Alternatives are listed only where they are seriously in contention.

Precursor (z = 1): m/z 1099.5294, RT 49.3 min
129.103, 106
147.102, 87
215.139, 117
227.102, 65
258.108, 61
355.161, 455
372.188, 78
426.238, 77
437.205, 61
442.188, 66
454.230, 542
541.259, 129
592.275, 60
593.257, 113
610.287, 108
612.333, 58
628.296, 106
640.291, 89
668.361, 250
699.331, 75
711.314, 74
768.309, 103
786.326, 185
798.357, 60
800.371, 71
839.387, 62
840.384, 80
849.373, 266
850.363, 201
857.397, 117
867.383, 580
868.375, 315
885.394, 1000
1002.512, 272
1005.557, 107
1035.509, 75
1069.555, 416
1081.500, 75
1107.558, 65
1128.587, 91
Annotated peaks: 215.139 (y2+ +PV) | 668.361 (y6+) | 258.108 (b3+ +GEA) | 786.326 (b8+) | 885.394 (b9+ +V) | 768.309 (b8-H2O+) | 867.383 (b9-H2O+) | 868.375 (b9-NH3+) | 857.397 (a9+) | 355.161 (internal PEQ) | 454.230 (internal PEQV)
Ranked matches:
- GEASSPEQVPV	0.90
PTMs: none | Chemical formula: C46H74N12O19 | Calculated mass: 1098.5193 Da | Mass error: +2.6 ppm | Share of listed intensity explained: 54% | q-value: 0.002 | Source protein: Protein tyrosine phosphatase receptor type C-associated protein (PTPRCAP, Q14761) | Location: 135-145 | Protein's organism: Homo sapiens | Measured neutral mass: 1098.522 Da | Order taken from the database: G1-A3, P6-Q8, P10-V11

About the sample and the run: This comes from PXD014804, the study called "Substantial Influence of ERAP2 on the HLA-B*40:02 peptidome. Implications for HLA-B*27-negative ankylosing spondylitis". The specimen is from Homo sapiens. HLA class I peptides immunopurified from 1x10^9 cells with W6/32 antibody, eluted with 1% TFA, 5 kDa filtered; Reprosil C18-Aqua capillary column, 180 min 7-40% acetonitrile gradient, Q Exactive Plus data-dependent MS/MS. Sample conditions: strain: HMy2.C1R transfected with HLA-B*40:02; material: B lymphoblastoid cells; extract: HLA class I-bound peptides (W6/32 immunoaffinity, acid elution). A protease was not used on the sample before the peptides were measured. Fragmentation technique: HCD.